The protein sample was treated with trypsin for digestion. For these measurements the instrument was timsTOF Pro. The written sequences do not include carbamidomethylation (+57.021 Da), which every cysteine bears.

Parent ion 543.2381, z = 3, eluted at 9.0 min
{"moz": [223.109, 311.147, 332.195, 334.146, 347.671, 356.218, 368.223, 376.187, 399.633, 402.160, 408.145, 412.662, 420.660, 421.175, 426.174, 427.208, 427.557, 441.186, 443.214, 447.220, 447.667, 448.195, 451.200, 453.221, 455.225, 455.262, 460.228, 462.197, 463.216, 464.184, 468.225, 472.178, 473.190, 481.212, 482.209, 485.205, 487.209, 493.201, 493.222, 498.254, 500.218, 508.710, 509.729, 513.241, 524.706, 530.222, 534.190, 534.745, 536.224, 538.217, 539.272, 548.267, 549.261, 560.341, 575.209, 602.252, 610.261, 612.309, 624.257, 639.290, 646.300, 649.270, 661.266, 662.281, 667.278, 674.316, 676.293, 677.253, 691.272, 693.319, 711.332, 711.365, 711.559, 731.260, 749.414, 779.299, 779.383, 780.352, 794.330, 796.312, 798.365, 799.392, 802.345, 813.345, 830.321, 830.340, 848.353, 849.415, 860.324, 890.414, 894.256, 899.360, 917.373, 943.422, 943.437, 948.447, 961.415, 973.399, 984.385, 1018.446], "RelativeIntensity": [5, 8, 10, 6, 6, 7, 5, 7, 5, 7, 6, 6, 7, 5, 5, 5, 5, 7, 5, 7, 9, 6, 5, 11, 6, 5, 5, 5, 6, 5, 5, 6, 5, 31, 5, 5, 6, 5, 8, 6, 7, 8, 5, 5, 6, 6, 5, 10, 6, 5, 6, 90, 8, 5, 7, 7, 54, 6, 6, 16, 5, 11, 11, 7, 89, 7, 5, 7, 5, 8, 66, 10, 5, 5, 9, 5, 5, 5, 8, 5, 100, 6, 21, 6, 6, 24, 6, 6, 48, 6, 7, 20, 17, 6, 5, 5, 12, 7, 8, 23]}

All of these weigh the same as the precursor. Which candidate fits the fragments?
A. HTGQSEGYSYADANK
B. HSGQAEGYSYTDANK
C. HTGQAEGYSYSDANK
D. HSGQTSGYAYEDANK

HSGQAEGYSYTDANK (B).

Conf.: confident, 99%
What each peak is: 798.37 = y7 | 548.27 = y5 | 667.28 = b7 | 711.33 = y6 | 610.26 = b6 | 481.21 = b5 | 830.34 = b8 | 1018.45 = y9 | 802.35 = a8 | 899.36 = b9-18 | 917.37 = b9 | 961.42 = y8 | 649.27 = b7-18 | 453.22 = a5 | 332.20 = y3 | 693.32 = y6-18 | 402.16 = int. TDAN | 447.22 = y4 | 943.42 = y8-18 | 334.15 = b7^2 | 780.35 = y7-18 | 464.18 = b5-17 | 509.73 = y9^2